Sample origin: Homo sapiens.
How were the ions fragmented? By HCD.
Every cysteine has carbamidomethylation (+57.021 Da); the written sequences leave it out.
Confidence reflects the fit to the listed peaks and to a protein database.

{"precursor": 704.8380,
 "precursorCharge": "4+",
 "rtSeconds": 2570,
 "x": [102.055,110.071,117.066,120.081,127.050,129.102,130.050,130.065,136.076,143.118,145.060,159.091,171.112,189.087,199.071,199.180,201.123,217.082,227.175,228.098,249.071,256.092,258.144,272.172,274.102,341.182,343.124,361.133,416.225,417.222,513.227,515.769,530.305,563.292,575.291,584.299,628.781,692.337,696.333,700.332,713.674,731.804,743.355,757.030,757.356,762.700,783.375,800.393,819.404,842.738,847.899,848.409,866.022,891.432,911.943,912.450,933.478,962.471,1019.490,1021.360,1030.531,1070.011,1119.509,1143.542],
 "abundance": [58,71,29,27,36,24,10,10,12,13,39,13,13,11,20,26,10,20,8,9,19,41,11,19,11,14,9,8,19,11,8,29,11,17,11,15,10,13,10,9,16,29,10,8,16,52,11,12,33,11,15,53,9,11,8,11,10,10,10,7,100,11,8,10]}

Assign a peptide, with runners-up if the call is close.
GSESGIFTNTKESSSHHPGIAEFPSRG 0.99

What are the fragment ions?
416.225 is y4, 563.292 is y5, 692.337 is y6, 933.478 is y9, 1030.531 is y10, 515.769 is y10²⁺, 584.299 is y11²⁺, 783.375 is y15²⁺, 847.899 is y16²⁺, 911.943 is y17²⁺, 962.471 is y18²⁺, 1019.490 is y19²⁺, 1070.011 is y20²⁺, 713.674 is y20³⁺, 1143.542 is y21²⁺, 762.700 is y21³⁺, 800.393 is y22³⁺, 819.404 is y23³⁺, 848.409 is y24³⁺, 891.432 is y25³⁺, 145.060 is b2, 274.102 is b3, 361.133 is b4, 575.291 is y11-H2O²⁺, 127.050 is b2-H2O, 256.092 is b3-H2O, 343.124 is b4-H2O, 513.227 is b6-H2O, 117.066 is a2, 700.332 is precursor-H2O⁴⁺, 143.118 is int(GI-CO), 171.112 is int(GI), 189.087 is int(SE-CO), 199.071 is int(SE-H2O), 217.082 is int(SE), 258.144 is int(KE), 102.055 is immonium E, 110.071 is immonium H, 120.081 is immonium F, 912.450 is y17²⁺+i

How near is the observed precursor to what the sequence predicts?
Computed m/z 704.8363, giving +2.4 ppm error.

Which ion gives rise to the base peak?
m/z 1030.531 is identified as y10, representing the last 10 residues (PGIAEFPSRG), charge 1+.

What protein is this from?
Fibrinogen alpha chain (FGA, P02671), residues 548 to 574.

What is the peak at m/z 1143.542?
mz=1143.542; ion=y21²⁺; description=the last 21 residues (FTNTKESSSHHPGIAEFPSRG), charge 2+